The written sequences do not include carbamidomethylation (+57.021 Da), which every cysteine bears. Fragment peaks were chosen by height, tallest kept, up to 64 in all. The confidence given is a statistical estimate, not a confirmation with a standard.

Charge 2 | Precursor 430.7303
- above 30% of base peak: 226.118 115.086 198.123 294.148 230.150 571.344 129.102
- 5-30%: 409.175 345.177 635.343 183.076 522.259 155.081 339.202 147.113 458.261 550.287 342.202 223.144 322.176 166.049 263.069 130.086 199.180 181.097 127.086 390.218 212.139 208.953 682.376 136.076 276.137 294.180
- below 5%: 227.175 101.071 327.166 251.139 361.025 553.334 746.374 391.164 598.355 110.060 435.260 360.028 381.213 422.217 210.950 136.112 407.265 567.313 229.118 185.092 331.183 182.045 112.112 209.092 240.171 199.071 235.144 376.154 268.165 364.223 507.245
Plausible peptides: {"QPLLDM(+15.99)K": "65%", "QPLLM(+15.99)DK": "10%"}
Two adjacent residues could be the other way round.
Assignments (first sequence):
101.071  a1
129.102  y1-H2O
130.086  y1-NH3
147.113  y1
198.123  a2
199.180  int(LL-CO)
209.092  b2-NH3
226.118  b2
227.175  int(LL)
229.118  int(LD)
230.150  y2-CH4SO
263.069  int(DM(+15.99))
276.137  y2-H2O
294.148  y2
322.176  b3-NH3
339.202  b3
342.202  int(LLD)
345.177  y3-CH4SO
376.154  int(LDM(+15.99))
391.164  y3-H2O
409.175  y3
422.217  precursor-NH3++
435.260  b4-NH3
458.261  y4-CH4SO
522.259  y4
550.287  b5-NH3
567.313  b5
571.344  y5-CH4SO
635.343  y5

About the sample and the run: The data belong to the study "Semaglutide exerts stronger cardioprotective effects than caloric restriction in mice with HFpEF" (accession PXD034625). The sample analysed here came from Mus musculus. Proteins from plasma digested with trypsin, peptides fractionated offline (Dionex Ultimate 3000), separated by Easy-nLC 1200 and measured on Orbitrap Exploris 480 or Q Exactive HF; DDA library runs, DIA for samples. Conditions of this sample: material: blood plasma. Protease used: trypsin. These are HCD spectra.